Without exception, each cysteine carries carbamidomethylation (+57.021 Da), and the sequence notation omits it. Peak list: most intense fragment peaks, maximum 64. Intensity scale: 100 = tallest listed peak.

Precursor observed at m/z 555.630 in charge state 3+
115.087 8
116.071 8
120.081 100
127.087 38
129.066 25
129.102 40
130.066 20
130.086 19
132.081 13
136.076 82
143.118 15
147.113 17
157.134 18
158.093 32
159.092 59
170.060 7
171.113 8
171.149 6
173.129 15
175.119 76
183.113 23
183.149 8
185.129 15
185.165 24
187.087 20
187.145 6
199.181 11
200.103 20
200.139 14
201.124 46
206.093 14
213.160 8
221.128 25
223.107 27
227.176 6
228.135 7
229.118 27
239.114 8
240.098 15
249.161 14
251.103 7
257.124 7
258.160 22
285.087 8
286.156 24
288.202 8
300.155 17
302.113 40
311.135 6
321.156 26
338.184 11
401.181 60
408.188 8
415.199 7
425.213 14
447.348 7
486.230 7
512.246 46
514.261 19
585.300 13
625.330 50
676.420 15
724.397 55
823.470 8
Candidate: VWDLAQQVVLSSYR at M+1
Chance of being right: 80%
Close rivals: VWDLAQ(+0.98)QVVLSSYR (5%); something else (15%)
Fragment assignments under the best match:
115.087 8 ?
116.071 8 ?
120.081 100 ?
127.087 38 ?
129.066 25 ?
129.102 40 ?
130.066 20 ?
130.086 19 ?
132.081 13 ?
136.076 82 Y immonium
143.118 15 ?
147.113 17 ?
157.134 18 int LA-CO
158.093 32 y1-NH3+
159.092 59 W immonium
170.060 7 ?
171.113 8 ?
171.149 6 ?
173.129 15 int LS-CO
175.119 76 y1+
183.113 23 int LS-H2O
183.149 8 ?
185.129 15 int LA
185.165 24 int VL-CO
187.087 20 ?
187.145 6 ?
199.181 11 ?
200.103 20 int AQ
200.139 14 int QV-CO
201.124 46 int LS
206.093 14 ?
213.160 8 int VL
221.128 25 ?
223.107 27 int SY-CO
227.176 6 ?
228.135 7 int QV
229.118 27 int DL
239.114 8 ?
240.098 15 ?
249.161 14 ?
251.103 7 int SY
257.124 7 int QQ
258.160 22 a2+
285.087 8 ?
286.156 24 b2+
288.202 8 ?
300.155 17 int DLA
302.113 40 int WD
311.135 6 ?
321.156 26 y2-NH3+
338.184 11 y2+
401.181 60 b3+
408.188 8 y3-NH3+
415.199 7 int WDL
425.213 14 y3+
447.348 7 ?
486.230 7 ?
512.246 46 y4+
514.261 19 b4+
585.300 13 b5+
625.330 50 y5+
676.420 15 ?
724.397 55 y6+
823.470 8 y7+

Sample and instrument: The sample derives from Homo sapiens. Conditions of this sample: material: urinary exosomes. Proteolytic enzyme: trypsin. The fragments were produced by HCD.